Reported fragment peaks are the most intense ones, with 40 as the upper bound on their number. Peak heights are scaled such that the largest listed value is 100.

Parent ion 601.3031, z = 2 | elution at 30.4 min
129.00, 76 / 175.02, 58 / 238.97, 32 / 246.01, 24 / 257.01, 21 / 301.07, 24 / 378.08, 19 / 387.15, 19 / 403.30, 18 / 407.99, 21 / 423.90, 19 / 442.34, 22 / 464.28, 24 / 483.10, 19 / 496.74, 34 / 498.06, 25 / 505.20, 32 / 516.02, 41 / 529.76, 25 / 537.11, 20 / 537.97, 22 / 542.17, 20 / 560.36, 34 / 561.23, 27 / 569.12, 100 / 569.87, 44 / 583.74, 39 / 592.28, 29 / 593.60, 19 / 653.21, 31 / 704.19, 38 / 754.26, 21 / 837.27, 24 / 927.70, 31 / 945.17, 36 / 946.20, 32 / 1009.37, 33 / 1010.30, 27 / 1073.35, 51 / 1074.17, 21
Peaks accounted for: y(1) +R = 175.02 | y(3) +LV = 387.15 | y(4) +E = 516.02 | y(5) +H = 653.21 | y(6) +T = 754.26 | y(6)²⁺ = 378.08 | y(9) +GDM[Oxidation] = 1073.35 | y(9)²⁺ = 537.11 | b(3) +KGD = 301.07 | b(7)²⁺ = 407.99 | y(2)-NH3 = 257.01 | y(7)-H2O²⁺ = 442.34 | b(9)-H2O = 1009.37 | prec-H2O²⁺ = 592.28 | y(9) 13C = 1074.17
First choice: KGDM[Oxidation]THELVR
Estimated probability: 0.99
Other contenders: none
PTMs: oxidation on M4 | Elemental formula: C49H84N16O17S | Calculated mass: 1200.5921 Da | From protein: Tensin-1 (TNS1, Q9HBL0) | Location: 1620-1629 | Protein's organism: Homo sapiens | Neutral mass: 1200.592 Da | Residues whose order the peaks leave open: G2-D3, L8-V9

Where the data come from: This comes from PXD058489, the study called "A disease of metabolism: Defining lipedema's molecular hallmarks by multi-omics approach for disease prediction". The sample derives from Homo sapiens. Sample conditions: run type: fraction series; material: subcutaneous adipose tissue; fraction: gel slice 1. Digest: trypsin. Note that the instrument was Orbitrap Fusion Lumos. Expect fragment mass errors of up to 0.5 m/z.